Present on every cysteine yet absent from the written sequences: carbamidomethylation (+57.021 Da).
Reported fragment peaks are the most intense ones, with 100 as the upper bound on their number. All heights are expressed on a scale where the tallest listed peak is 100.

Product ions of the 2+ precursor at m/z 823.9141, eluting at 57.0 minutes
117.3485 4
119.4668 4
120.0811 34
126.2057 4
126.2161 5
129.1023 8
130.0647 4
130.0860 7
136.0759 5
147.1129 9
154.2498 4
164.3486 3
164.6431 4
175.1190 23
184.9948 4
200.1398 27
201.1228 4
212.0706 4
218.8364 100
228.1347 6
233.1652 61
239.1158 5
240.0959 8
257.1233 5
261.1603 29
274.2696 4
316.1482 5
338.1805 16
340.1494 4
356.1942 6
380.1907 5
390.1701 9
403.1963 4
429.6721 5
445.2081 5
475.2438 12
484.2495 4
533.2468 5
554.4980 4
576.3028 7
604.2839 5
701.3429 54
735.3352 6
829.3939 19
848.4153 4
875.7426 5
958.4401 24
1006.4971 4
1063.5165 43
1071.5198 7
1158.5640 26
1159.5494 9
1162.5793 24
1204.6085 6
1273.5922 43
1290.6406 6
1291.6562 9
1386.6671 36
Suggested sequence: FIIDSLEQPEHYR
P(correct): 99%
Mods: none | Molecular formula: C75H111N19O23 | Calculated mass: 1645.8100 Da | Intensity explained: 53% | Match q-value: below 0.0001 | Neutral mass: 1645.814 Da | Order taken from the database: F1-I2
Peak assignments: imm(F) (120.0811), imm(Y) (136.0759), y1 (175.1190), int. SL (201.1228), a2 (233.1652), b2 (261.1603), int. IDS (316.1482), y2 (338.1805), y3 (475.2438), b5 (576.3028), y4 (604.2839), y5 (701.3429), y6 (829.3939), y7 (958.4401), y8 (1071.5198), y9 (1158.5640), y10 (1273.5922), b11-H2O (1291.6562), y11 (1386.6671)
Likely also present: NIQQVGGTLTTWGDR (2+, m/z 823.42): b2 (228.1347), b3 (356.1942), b4 (484.2495), y4 (533.2468), y9 (1006.4971), y10 (1063.5165), y11 (1162.5793), y12 (1290.6406)

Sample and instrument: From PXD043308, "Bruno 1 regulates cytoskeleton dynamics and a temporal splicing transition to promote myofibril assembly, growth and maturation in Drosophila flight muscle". Organism(s): Drosophila melanogaster. Sample details: material: flight muscle. Proteolysis: trypsin. Run on Q Exactive HF, fragmented with HCD.